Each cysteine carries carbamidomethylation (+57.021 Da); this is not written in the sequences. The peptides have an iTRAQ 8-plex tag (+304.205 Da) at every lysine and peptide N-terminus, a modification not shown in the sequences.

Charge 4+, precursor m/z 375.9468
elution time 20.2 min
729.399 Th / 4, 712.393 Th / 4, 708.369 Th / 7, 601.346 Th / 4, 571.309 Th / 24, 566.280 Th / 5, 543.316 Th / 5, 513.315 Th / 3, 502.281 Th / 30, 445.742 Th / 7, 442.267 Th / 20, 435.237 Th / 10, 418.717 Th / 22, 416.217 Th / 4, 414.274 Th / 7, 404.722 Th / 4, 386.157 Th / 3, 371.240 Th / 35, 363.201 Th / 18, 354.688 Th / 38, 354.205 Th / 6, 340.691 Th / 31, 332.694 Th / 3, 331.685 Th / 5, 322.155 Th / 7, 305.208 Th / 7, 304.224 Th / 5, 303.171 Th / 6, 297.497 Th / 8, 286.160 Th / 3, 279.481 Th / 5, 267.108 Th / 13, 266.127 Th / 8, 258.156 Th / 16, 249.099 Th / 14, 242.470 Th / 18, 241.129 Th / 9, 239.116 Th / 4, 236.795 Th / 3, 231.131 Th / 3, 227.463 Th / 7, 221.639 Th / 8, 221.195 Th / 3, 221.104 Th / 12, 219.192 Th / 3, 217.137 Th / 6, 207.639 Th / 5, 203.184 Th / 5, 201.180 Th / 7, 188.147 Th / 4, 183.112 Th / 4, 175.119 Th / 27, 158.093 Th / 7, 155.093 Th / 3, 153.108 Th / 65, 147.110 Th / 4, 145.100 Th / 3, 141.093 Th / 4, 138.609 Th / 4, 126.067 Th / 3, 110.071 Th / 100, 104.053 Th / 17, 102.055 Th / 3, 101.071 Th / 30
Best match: HEHQVMLM[Oxidation]R
Match confidence: confident, 98%
Modified residues: oxidation on M8
Formula: C56[13C]7H105N20[15N]O17S2
Matched intensity: 60%
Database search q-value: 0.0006
Measured neutral mass: 1499.758 Da
Explained peaks:
  101.071 imm(Q)
  102.055 imm(E)
  104.053 imm(M)
  110.071 imm(H)
  158.093 y1-NH3+
  175.119 y1+
  221.639 b1++
  236.795 b3+++
  249.099 int EH-H2O
  258.156 y2-CH4SO+
  267.108 int EH
  279.481 b4+++
  286.160 b2++
  322.155 y2+
  354.688 b3++
  371.240 y3-CH4SO+
  414.274 a1+
  418.717 b4++
  435.237 y3+
  442.267 b1+
  502.281 y4-CH4SO+
  543.316 a2+
  566.280 y4+
  571.309 b2+
  601.346 y5-CH4SO+
  708.369 b3+

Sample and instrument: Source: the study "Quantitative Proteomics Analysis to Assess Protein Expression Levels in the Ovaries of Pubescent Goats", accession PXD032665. The sample originates from Capra hircus. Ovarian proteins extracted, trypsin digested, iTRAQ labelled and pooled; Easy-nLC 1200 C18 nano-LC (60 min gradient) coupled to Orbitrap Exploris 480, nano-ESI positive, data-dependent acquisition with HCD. Conditions of this sample: strain: Anhui white goat; material: ovary; itraq mix: prepubertal and pubertal ovaries. The protease used was trypsin.